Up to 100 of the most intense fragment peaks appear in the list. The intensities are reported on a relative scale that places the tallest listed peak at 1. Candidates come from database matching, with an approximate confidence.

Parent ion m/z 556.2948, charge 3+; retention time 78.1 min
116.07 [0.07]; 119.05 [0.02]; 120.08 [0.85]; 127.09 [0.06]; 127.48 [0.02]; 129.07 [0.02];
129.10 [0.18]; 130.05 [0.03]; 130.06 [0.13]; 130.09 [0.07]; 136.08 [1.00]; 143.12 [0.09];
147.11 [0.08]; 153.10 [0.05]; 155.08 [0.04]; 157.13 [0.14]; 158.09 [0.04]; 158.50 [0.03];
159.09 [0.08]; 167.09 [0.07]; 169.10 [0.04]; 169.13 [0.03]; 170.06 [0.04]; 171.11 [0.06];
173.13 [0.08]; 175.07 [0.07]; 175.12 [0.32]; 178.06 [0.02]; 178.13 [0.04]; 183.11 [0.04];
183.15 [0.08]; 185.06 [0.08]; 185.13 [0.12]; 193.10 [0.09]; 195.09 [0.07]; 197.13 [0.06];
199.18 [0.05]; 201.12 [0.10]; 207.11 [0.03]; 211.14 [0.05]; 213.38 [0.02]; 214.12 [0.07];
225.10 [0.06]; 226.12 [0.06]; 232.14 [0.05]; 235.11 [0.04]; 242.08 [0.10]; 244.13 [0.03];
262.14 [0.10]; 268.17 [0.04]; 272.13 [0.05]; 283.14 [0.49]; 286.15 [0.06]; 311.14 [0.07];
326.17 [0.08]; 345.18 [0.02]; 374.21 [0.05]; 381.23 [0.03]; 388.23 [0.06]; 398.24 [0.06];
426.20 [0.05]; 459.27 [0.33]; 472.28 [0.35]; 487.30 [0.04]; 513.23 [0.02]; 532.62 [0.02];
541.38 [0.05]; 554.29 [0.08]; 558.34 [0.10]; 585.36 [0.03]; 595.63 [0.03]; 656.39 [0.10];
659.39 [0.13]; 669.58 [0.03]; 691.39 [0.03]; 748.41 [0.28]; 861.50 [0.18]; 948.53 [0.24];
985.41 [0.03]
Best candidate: FYLTGHSLGGFLAQR
Probability: 0.99
Close rivals: none close
PTMs: none
Calculated monoisotopic mass: 1665.8627 Da
Mass error: -0.1 ppm
Bond coverage: 8 of 14
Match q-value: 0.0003
Protein: Lipase family protein (BG04_3382, A0A0B6ACR1)
Protein positions: 188-202
Neutral mass: 1665.863 Da
Peak annotations: 175.12 is y1+, 374.21 is y3+, 487.30 is y4+, 691.39 is y6+, 748.41 is y7+, 861.50 is y8+, 948.53 is y9+, 311.14 is b2+, 158.09 is y1-NH3+, 286.15 is y2-NH3+, 283.14 is a2+, 143.12 is int(LG-CO), 157.13 is int(LA-CO), 167.09 is int(GH-CO), 171.11 is int(LG), 173.13 is int(SL-CO), 183.11 is int(SL-H2O), 185.13 is int(LA), 195.09 is int(GH), 201.12 is int(SL), 225.10 is int(HS), 120.08 is Imm-F, 136.08 is Imm-Y
Likely interfering peptide: DSGVTAIAYETVAVNR/3 at m/z 555.95, with 388.23 is y3+, 459.27 is y4+, 558.34 is y5+, 659.39 is y6+

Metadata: The origin of the sample is Priestia megaterium NBRC 15308 = ATCC 14581. Proteolytic enzyme: trypsin. Instrument | Q Exactive.